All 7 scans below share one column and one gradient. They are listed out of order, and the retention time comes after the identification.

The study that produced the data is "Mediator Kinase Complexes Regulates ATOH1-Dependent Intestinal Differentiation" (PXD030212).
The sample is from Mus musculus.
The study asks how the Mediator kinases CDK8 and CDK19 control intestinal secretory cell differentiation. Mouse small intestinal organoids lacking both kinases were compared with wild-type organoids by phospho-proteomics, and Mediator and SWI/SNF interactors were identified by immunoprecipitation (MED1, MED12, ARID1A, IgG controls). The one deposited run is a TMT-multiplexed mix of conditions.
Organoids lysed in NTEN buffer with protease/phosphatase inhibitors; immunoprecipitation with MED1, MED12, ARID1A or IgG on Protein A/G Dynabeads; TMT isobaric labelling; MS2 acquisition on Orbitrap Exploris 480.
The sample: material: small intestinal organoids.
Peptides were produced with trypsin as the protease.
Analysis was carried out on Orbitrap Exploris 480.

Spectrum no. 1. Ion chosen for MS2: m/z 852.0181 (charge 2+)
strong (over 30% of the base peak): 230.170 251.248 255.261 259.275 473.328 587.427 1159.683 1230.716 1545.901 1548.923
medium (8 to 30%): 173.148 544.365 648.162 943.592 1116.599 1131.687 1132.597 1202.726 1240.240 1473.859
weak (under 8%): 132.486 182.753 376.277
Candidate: (tmt)-K(tmt)LNESQ(deam)APK(tmt)
How sure: fairly high, 95%
Could also be: none
Matched peaks:
  376.277 y1
  473.328 y2
  544.365 y3
  1116.599 y8
  587.427 b1
  943.592 b4
  1159.683 b6
  1230.716 b7
  230.170 intact tag
Elution time: 43.3 minutes

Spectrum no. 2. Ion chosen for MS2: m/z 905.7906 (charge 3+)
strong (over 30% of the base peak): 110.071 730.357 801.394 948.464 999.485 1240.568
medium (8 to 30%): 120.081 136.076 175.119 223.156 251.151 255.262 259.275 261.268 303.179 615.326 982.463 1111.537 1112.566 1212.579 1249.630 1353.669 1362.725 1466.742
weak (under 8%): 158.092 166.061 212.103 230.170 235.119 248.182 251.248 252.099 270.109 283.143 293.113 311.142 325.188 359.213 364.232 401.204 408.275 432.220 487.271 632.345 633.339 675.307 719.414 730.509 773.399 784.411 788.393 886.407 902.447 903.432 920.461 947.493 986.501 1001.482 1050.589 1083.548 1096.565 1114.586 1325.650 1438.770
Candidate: (tmt)-EQQN(deam)AFYEILHLPNLNEEQR
How sure: fairly high, 90%
Could also be: (tmt)-EQQ(deam)NAFYEILHLPNLNEEQR (very low, 5%)
Matched peaks (first sequence):
  175.119 y1
  303.179 y2
  432.220 y3
  675.307 y5
  788.393 y6
  999.485 y8
  1112.566 y9
  1249.630 y10
  1362.725 y11
  359.213 b1
  487.271 b2
  615.326 b3
  730.357 b4
  801.394 b5
  948.464 b6
  1111.537 b7
  1240.568 b8
  1466.742 b10
  158.092 y1-NH3
  982.463 y8-NH3
  773.399 a5
  1212.579 a8
  212.103 internal PN
  223.156 internal LH-CO
  251.151 internal LH
  283.143 internal FY-CO
  293.113 internal YE
  311.142 internal FY
  325.188 internal LPN
  364.232 internal ILH
  110.071 H immonium
  120.081 F immonium
  136.076 Y immonium
  230.170 intact tag
Elution time: 122.3 minutes

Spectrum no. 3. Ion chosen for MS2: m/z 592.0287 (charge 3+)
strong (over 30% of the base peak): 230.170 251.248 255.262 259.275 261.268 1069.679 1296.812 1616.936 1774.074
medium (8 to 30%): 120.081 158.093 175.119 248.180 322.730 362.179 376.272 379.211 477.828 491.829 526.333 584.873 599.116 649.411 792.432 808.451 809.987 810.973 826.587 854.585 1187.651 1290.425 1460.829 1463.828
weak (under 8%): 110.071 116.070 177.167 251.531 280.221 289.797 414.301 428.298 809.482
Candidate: (tmt)-K(tmt)GPLQSVQVFGR
How sure: high, 99%
Could also be: none
Matched peaks:
  175.119 y1
  379.211 y3
  792.432 y7
  1187.651 y11
  322.730 b2(2+)
  854.585 b4
  491.829 b5(2+)
  1069.679 b6
  584.873 b7(2+)
  1296.812 b8
  158.093 y1-NH3
  362.179 y3-NH3
  526.333 b6-H2O(2+)
  826.587 a4
  1774.074 parent
  120.081 F immonium
  230.170 intact tag
Elution time: 74.2 minutes

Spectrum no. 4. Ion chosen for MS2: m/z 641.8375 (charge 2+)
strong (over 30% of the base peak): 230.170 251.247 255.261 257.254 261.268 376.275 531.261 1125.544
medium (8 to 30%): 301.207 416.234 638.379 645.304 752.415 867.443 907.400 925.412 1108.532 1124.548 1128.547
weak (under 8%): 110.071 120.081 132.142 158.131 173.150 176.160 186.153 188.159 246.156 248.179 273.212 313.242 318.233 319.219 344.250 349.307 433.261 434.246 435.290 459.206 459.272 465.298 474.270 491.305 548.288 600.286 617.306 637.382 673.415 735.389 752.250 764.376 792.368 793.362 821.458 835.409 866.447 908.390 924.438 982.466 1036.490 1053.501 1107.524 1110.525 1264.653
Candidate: (tmt)-ADN(deam)NFN(deam)K(tmt)
How sure: high, 99%
Could also be: none
Matched peaks:
  376.275 y1
  491.305 y2
  752.415 y4
  867.443 y5
  982.466 y6
  301.207 b1
  416.234 b2
  531.261 b3
  645.304 b4
  792.368 b5
  907.400 b6
  735.389 y4-NH3
  273.212 a1
  617.306 a4
  764.376 a5
  120.081 F immonium
  230.170 intact tag
Elution time: 53.0 minutes

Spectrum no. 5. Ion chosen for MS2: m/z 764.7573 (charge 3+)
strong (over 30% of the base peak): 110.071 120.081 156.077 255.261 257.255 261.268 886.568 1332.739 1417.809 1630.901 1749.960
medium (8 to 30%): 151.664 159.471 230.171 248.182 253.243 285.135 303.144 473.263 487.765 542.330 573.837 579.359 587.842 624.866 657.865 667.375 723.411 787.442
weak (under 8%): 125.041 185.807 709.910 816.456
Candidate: (tmt)-K(tmt)LADQC(cam)TGLQGFLVFH
How sure: high, 99%
Could also be: none
Matched peaks:
  156.077 y1
  303.144 y2
  886.568 b4
  587.842 b6(2+)
  1332.739 b8
  723.411 b9(2+)
  787.442 b10(2+)
  1630.901 b11
  285.135 y2-H2O
  657.865 b8-H2O(2+)
  110.071 H immonium
  120.081 F immonium
  230.171 intact tag
Elution time: 107.8 minutes

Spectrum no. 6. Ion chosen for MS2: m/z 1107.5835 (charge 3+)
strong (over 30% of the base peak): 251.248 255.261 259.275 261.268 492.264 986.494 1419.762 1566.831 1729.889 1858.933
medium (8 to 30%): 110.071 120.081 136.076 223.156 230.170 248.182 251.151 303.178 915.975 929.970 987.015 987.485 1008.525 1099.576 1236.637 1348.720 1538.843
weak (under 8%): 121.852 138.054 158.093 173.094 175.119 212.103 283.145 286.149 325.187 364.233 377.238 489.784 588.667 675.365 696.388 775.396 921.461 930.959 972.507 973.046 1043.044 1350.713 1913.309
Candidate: (tmt)-FN(deam)K(tmt)EQQNAFYEILHLPNLTEEQR
How sure: fairly high, 95%
Could also be: none
Matched peaks:
  175.119 y1
  303.178 y2
  775.396 y6
  986.494 y8
  1099.576 y9
  1236.637 y10
  675.365 y11(2+)
  987.015 y16(2+)
  377.238 b1
  492.264 b2
  489.784 b4(2+)
  1348.720 b7
  1419.762 b8
  1566.831 b9
  1729.889 b10
  1858.933 b11
  929.970 b11(2+)
  1043.044 b13(2+)
  158.093 y1-NH3
  286.149 y2-NH3
  921.461 b11-NH3(2+)
  1538.843 a9
  212.103 internal PN
  223.156 internal LH-CO
  251.151 internal LH
  325.187 internal LPN
  364.233 internal ILH
  110.071 H immonium
  120.081 F immonium
  136.076 Y immonium
  230.170 intact tag
Elution time: 122.9 minutes

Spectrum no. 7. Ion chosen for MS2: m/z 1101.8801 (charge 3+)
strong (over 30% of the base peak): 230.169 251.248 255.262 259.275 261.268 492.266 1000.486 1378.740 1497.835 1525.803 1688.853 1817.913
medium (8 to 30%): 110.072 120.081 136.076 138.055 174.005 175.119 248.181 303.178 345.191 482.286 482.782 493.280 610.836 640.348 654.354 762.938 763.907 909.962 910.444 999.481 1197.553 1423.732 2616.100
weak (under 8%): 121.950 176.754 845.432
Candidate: (tmt)-FN(deam)K(tmt)DQQSAFYEILNM(ox)PNLNEEQR
How sure: fairly high, 95%
Could also be: none
Matched peaks:
  175.119 y1
  303.178 y2
  999.481 y8
  492.266 b2
  482.782 b4(2+)
  610.836 b6(2+)
  654.354 b7(2+)
  1378.740 b8
  1525.803 b9
  1688.853 b10
  1817.913 b11
  120.081 F immonium
  136.076 Y immonium
  230.169 intact tag
Elution time: 115.7 minutes